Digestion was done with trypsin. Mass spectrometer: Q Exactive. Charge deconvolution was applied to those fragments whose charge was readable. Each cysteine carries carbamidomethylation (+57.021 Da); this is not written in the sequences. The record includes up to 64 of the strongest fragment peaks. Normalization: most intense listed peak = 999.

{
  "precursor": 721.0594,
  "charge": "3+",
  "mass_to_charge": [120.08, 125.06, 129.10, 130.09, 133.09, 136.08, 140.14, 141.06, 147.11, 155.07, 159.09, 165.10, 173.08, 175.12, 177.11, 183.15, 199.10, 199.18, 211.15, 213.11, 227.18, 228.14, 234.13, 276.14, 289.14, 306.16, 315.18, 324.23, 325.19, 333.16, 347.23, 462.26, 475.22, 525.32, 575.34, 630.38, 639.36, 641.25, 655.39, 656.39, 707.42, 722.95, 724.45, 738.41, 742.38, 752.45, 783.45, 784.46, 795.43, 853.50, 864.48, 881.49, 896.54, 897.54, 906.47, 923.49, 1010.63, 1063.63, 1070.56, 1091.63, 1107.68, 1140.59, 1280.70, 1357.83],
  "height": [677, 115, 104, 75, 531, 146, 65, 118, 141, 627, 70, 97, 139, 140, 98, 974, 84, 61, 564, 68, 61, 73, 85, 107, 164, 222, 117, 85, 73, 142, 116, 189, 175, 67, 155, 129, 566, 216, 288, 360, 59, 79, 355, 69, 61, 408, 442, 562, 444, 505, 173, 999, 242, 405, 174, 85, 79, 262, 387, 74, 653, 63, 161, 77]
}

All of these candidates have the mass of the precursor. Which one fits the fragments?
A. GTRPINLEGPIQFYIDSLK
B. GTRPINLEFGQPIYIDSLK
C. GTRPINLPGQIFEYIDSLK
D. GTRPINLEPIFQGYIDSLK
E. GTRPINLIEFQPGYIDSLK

Choice D (GTRPINLEPIFQGYIDSLK).

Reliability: 99%
Ion assignments: 120.08: F immonium, 129.10: y1-H2O, 130.09: y1-NH3, 136.08: Y immonium, 147.11: y1, 315.18: b3, 325.19: internal PIN, 333.16: internal FQG, 347.23: y3, 462.26: y4, 525.32: b5, 575.34: y5, 639.36: b6, 724.45: a7, 738.41: y6, 752.45: b7, 795.43: y7, 853.50: a8, 881.49: b8, 906.47: y8-NH3, 923.49: y8, 1063.63: a10, 1070.56: y9, 1091.63: b10, 1280.70: y11